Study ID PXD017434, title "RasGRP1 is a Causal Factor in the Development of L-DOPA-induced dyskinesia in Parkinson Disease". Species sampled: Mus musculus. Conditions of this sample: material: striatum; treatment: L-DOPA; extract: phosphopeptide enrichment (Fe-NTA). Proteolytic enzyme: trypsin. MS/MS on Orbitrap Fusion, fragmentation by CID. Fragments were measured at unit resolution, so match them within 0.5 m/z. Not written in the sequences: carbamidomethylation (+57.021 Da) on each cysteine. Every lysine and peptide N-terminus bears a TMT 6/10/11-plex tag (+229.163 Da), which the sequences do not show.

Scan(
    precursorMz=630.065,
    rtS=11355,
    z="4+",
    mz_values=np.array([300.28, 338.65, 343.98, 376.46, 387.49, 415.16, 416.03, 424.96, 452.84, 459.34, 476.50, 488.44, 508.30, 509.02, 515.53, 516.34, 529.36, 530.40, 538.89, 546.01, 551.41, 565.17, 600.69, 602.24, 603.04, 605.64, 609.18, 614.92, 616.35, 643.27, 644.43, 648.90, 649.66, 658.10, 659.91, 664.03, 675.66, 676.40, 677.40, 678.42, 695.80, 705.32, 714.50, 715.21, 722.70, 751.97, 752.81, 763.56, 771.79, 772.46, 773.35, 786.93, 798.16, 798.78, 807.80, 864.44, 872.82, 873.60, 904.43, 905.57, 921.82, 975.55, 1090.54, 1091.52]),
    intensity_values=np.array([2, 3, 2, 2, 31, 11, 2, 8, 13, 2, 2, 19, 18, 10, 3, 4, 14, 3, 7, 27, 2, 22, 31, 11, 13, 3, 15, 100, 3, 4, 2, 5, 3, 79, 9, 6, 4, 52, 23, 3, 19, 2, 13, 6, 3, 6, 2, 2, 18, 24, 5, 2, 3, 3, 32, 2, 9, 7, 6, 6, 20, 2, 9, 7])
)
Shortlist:
  GIEFPMADLDALS[+79.9663]PIHTPQR: uncertain, 55%
  GIEFPMADLDALSPIHT[+79.9663]PQR: uncertain, 45%
Fragment ions, taking the likeliest candidate: 614.92 = y16+++, 658.10 = y11++, 676.40 = b4, 807.80 = y14++, 600.69 = y10++, 387.49 = b5++, 546.01 = b8++, 677.40 = b4 iso1, 921.82 = y16++, 488.44 = b7++, 695.80 = b11++, 771.79 = y13++, 508.30 = y8++, 529.36 = b3, 452.84 = b6++, 714.50 = y12++, 872.82 = y15++ or y16-H3PO4++, 1090.54 = b8, 659.91 = b10++, 424.96 = y7++, 1091.52 = b8 iso1, 751.97 = b12++, 904.43 = b6, 530.40 = b3 iso1, 459.34 = y8-H3PO4++, 975.55 = b7